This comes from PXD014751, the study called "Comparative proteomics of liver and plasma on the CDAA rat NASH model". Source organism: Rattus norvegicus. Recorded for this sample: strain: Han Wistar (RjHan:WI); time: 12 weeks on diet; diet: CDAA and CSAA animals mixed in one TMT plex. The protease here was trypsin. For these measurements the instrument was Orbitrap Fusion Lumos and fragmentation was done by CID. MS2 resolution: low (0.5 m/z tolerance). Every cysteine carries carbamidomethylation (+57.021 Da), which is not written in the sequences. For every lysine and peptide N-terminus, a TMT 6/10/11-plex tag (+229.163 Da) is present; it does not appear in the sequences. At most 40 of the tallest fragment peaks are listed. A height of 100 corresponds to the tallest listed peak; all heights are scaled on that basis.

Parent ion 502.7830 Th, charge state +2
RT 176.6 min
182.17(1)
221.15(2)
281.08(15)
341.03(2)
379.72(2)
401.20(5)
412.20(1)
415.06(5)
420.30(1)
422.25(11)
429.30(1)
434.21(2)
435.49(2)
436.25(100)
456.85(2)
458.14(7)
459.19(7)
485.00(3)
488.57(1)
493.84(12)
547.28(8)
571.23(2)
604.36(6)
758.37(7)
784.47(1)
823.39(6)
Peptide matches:
1) GFIGPGID (confidence 99%)
Elemental formula: C44[13C]4H74N9[15N]O13; Theoretical neutral mass: 1003.5541 Da; Mass error: -2.7 ppm; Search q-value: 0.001; Protein: Glutamate dehydrogenase 1, mitochondrial (Glud1, P10860); Position in protein: 213-220; Observed mass: 1003.551 Da; Cleavage: one end was not made by the enzyme; Residues whose order the peaks leave open: G1-F2, P5-G6, I7-D8
Annotation: 401.20 = y4; 434.21 = b2; 458.14 = y5; 493.84 = precursor-H2O++; 547.28 = b3; 571.23 = y6; 604.36 = b4; 758.37 = b6